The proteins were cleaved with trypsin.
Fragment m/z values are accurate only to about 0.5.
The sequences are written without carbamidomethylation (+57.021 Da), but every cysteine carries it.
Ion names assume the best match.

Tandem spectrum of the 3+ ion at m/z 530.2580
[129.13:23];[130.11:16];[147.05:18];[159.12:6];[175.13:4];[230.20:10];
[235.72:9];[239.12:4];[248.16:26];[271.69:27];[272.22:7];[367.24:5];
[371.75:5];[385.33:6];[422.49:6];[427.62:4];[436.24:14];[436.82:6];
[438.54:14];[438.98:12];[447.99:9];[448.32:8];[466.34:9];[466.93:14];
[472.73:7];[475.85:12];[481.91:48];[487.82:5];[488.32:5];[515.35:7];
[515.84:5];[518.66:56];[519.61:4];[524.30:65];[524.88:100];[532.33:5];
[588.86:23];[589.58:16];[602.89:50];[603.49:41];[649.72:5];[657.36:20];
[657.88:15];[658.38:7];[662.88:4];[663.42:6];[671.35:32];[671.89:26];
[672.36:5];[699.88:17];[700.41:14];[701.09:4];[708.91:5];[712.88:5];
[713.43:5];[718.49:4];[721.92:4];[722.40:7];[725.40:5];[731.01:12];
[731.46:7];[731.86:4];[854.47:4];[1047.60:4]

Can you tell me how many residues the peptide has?
It has 12 residues.

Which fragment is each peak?
y1 147.05; y2 248.16; y3 385.33; y4 532.33; y5 718.49; y8 1047.60; b4++ 271.69; b6++ 371.75; b7++ 436.24; b9++ 602.89; b10++ 671.35; b10+++ 447.99; b11++ 721.92; b11+++ 481.91; y1-H2O 129.13; y2-H2O 230.20; y3-H2O 367.24; y5-H2O 700.41; Imm-W 159.12

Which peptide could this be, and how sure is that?
NRRDAEEWFHTK [high, 99%]

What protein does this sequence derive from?
Keratin, type I cytoskeletal 13 (KRT13, P13646), residues 288 to 299.

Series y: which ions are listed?
y1, y2, y3, y4, y5 and y8.

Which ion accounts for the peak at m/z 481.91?
m/z 481.91, ion b11+++, the first 11 residues (NRRDAEEWFHT), charge 3+.

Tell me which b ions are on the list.
b4, b6, b7, b9, b10 and b11.